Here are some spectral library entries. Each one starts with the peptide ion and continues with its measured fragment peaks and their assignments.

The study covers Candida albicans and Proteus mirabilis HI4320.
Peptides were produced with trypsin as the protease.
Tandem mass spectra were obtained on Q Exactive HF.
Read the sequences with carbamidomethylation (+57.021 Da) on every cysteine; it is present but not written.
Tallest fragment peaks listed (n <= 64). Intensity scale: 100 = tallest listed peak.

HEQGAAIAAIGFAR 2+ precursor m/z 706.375
120.081	24	Imm-F
129.103	27	?
130.086	13	?
136.063	9	?
136.076	26	?
147.113	29	?
155.094	7	?
158.093	7	y1-NH3
169.134	8	?
175.119	39	y1
176.081	13	?
181.097	9	?
194.092	18	?
197.129	7	?
199.108	10	?
217.976	9	?
221.104	27	?
222.087	7	?
226.119	11	?
233.166	8	?
235.074	7	?
235.144	7	?
239.114	63	a2
249.098	51	b2-H2O
260.198	14	?
261.160	7	?
266.124	8	?
267.108	100	b2
288.204	14	?
297.119	6	?
302.801	9	?
360.129	11	?
377.158	51	b3-H2O
384.227	7	?
395.170	10	b3
433.220	6	y4-NH3
450.247	18	y4
455.263	9	?
495.241	10	?
523.231	10	b5
563.322	7	y5
566.290	8	?
571.385	13	?
594.260	7	b6
634.354	15	?
654.337	7	?
806.382	7	?
818.487	15	y8
823.433	9	?
824.417	6	?
841.439	8	?
869.501	8	?
870.506	8	?
889.523	30	y9
905.445	9	?
960.555	11	y10
1017.582	40	y11
1021.510	6	?
1127.607	8	?
1128.612	14	y12-NH3
1145.641	56	y12
1274.694	24	y13
1275.690	24	y13 isotope
1276.647	7	?
Estimated confidence: confident, 99%

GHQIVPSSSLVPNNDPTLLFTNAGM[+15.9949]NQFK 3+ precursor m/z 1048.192
120.081	15	Imm-F
129.103	7	y1-H2O
147.113	8	y1
181.097	11	int PT-H2O
195.088	27	b2
197.128	8	int VP
199.107	8	int PT
201.087	8	?
212.103	24	int PN
226.119	13	?
233.164	12	int LF-CO
242.150	8	int QI
254.112	7	?
261.160	9	int LF
288.202	7	?
294.182	20	y2
305.135	9	b3-H2O
312.191	12	int PTL
323.146	65	b3
326.145	19	int PNN
341.146	8	?
344.119	10	int NND
354.178	13	?
355.160	8	?
408.237	11	a4
424.146	17	?
425.221	8	?
425.277	7	int PTLL
436.230	73	b4
441.173	90	int PNND
454.232	13	?
472.240	15	int PSSSL
490.279	8	?
507.303	17	a5
515.242	8	?
518.279	7	?
535.298	100	b5
571.309	19	int PSSSLV
621.258	12	?
639.274	8	int PNNDPT
676.341	15	y6-CH4SO
731.312	7	?
740.340	19	y6
747.377	9	y7-CH4SO
752.356	7	?
811.375	11	y7
861.425	9	y8-CH4SO
868.369	7	?
875.435	9	b9-H2O
893.449	12	b9
925.414	10	y8
962.466	18	y9-CH4SO
988.516	7	b10-H2O
1006.534	16	b10
1026.464	18	y9
1105.600	34	b11
1109.538	20	y10-CH4SO
1173.536	23	y10
1222.619	12	y11-CH4SO
1286.622	14	y11
1290.658	17	?
1356.686	7	?
1533.799	10	y14-CH4SO
1598.822	8	?
Estimated confidence: confident, 99%

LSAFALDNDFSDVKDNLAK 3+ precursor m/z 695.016
120.081	100	Imm-F
129.102	33	y1-H2O
130.086	17	y1-NH3
131.081	8	?
136.076	18	?
141.102	6	?
147.112	25	y1
155.081	5	?
155.117	10	?
157.133	15	int AL-CO
159.091	5	?
173.128	23	a2
175.119	11	?
183.112	50	b2-H2O
185.128	10	int AL
191.118	31	int AF-CO
197.128	6	?
200.139	7	y2-H2O
201.124	23	b2
202.084	8	int DN-CO
204.134	8	?
218.149	15	y2
219.113	30	int AF
228.133	10	int NL
229.118	6	int LD
230.077	11	int DN
245.132	5	?
246.124	5	?
247.107	22	?
254.150	31	b3-H2O
260.196	8	?
264.133	9	?
272.160	6	b3
274.120	8	?
275.102	9	?
275.170	6	?
288.133	7	int SAF-H2O
290.149	11	int AFA
306.145	15	int SAF
315.130	7	?
315.167	5	?
343.157	6	?
345.103	14	int DND
365.191	5	?
377.182	7	int SAFA
403.156	5	?
404.140	7	?
412.229	9	?
444.315	8	?
560.301	12	y5
610.366	15	?
688.400	7	y6
787.470	5	y7
794.488	10	?
830.361	5	?
857.506	10	?
893.560	5	?
902.479	6	y8
972.484	5	y9-NH3
989.518	10	y9
990.504	5	?
1000.464	5	?
1136.591	6	y10
1137.588	6	y10 isotope
Estimated confidence: confident, 99%